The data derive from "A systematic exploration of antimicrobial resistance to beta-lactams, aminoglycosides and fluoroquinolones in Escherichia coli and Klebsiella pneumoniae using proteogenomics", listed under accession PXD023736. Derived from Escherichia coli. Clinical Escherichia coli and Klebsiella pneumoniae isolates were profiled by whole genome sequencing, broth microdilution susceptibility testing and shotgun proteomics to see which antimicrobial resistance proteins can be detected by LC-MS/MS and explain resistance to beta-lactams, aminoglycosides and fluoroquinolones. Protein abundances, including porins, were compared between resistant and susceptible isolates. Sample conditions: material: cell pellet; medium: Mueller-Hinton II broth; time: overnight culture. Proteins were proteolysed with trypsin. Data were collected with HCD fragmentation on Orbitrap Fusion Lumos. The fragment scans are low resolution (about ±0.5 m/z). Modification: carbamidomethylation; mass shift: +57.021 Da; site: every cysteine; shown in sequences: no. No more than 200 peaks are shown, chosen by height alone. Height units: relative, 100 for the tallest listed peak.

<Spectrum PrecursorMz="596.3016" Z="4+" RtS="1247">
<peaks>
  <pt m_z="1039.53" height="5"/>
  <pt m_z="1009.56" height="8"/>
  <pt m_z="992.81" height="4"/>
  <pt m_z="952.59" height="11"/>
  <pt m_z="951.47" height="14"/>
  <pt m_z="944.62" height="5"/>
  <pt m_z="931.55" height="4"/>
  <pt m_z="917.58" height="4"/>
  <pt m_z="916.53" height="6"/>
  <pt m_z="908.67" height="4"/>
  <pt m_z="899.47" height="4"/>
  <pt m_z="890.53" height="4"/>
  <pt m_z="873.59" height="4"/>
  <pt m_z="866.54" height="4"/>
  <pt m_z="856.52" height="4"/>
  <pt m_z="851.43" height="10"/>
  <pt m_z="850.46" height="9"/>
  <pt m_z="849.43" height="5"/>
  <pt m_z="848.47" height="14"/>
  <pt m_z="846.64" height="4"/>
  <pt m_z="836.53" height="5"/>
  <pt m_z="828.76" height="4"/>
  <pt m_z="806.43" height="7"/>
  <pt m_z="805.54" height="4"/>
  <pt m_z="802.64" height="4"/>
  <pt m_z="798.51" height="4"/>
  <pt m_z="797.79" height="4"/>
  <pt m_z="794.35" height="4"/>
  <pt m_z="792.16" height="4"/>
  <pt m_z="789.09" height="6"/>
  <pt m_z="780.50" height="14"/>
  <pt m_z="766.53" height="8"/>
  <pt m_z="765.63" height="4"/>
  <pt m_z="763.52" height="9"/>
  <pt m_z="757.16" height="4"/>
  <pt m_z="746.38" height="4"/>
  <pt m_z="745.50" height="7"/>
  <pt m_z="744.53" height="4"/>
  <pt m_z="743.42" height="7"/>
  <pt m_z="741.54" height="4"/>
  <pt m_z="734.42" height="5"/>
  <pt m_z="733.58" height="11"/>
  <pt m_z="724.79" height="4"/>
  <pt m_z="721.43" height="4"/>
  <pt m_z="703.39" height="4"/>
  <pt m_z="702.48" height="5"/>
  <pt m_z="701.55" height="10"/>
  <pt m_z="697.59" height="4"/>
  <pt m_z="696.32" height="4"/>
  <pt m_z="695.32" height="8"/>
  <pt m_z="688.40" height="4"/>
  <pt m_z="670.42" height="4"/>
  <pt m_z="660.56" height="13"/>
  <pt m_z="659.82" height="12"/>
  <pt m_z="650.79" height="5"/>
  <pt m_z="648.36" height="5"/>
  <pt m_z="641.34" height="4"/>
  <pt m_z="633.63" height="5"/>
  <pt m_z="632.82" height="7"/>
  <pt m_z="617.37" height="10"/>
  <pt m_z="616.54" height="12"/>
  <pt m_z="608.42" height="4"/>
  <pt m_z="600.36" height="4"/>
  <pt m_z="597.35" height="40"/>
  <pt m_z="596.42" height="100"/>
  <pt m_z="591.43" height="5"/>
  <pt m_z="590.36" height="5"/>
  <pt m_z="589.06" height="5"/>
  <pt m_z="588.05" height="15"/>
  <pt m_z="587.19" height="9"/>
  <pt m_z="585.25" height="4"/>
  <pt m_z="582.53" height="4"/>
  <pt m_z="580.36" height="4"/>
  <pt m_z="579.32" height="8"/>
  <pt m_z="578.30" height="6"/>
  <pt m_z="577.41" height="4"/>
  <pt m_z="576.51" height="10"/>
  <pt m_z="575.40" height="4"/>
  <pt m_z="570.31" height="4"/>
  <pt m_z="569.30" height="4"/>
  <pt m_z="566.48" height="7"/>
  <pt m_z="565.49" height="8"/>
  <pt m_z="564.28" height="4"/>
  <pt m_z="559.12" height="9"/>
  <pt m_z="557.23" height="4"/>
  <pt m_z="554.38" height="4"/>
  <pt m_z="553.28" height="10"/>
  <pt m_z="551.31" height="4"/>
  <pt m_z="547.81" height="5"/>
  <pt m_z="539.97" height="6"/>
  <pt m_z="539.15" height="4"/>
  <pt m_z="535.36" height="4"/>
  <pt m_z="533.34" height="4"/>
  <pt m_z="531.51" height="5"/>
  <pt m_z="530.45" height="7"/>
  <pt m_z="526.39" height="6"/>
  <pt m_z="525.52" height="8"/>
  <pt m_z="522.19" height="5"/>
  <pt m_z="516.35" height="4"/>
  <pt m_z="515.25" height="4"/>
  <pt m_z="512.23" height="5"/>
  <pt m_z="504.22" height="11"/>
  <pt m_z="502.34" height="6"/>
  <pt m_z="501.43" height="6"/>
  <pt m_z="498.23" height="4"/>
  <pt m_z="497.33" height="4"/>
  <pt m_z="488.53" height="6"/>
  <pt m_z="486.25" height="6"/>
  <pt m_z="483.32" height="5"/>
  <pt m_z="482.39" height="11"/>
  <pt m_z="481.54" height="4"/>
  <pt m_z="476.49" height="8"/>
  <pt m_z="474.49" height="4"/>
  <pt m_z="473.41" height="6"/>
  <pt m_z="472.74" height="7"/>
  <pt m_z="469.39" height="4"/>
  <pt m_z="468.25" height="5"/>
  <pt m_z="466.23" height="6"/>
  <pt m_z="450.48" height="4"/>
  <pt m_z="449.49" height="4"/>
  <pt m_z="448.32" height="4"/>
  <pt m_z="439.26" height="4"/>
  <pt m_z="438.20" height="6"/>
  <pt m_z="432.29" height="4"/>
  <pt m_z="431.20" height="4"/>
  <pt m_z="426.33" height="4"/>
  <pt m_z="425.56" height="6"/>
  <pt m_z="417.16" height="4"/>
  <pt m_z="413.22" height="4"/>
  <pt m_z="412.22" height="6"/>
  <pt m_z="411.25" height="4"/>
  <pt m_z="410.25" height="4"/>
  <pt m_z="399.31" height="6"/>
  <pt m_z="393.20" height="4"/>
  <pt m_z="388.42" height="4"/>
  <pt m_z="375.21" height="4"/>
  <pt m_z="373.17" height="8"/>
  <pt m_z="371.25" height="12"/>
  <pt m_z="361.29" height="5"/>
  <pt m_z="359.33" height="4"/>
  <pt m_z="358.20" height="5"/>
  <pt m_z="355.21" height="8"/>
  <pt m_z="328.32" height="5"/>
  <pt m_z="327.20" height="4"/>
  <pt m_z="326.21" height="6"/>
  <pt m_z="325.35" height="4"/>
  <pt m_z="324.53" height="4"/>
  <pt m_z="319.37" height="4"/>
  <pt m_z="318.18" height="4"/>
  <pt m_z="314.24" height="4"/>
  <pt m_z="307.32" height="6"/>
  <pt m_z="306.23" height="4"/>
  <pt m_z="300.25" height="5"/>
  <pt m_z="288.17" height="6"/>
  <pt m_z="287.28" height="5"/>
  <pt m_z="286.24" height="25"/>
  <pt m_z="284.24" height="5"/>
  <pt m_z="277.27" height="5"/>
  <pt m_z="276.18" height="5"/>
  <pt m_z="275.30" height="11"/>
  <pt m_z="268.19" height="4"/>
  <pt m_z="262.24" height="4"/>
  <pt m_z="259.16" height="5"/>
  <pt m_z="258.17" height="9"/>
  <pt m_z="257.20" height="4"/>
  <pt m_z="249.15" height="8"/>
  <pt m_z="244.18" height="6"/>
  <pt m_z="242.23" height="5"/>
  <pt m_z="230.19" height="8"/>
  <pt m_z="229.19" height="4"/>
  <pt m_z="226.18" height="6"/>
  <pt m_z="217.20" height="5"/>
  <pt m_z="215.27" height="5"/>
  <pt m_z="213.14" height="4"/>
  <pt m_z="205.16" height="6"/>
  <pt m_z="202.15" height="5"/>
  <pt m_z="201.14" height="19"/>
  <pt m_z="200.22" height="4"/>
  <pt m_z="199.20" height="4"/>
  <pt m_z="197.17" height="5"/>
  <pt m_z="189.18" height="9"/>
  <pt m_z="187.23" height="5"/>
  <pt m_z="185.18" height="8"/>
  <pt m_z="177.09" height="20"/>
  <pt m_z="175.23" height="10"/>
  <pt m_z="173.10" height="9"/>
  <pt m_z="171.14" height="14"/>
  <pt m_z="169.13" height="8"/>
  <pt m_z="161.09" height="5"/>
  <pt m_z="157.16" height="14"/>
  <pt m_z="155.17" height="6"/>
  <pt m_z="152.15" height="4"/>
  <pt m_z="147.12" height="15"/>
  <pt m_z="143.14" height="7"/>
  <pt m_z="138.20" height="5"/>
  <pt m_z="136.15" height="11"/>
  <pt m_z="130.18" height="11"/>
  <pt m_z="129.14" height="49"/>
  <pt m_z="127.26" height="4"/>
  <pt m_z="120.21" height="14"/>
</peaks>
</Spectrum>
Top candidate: IGDISTSNEM(+15.99)STADAKEDLIKK
Conf.: 90%
PTMs: oxidation on M10
Calculated mass: 2381.1632 Da
Bonds covered: 13 of 21
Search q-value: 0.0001
From protein: Uncharacterized protein YahO (yahO, P75694)
Position in protein: 40-61
Precursor neutral mass: 2381.177 Da
Stretches of unproven order: I1-G2, T6-E9, M10-S11, T12-D14, E17-D18
Ions assigned: y1-H2O 129.14, y1 147.12, b2 171.14, a3 or y2-NH3 258.17, b3-H2O 268.19, y2 275.30, b3 286.24, y3 388.42, b4 399.31, b5 486.25, y4 501.43, b6-H2O 569.30, b11++ 576.51, y5 or y11++ 616.54, y13++ 733.58, y6 745.50, y6 M+1 746.38, y7 873.59, b9-H2O 899.47, y8 944.62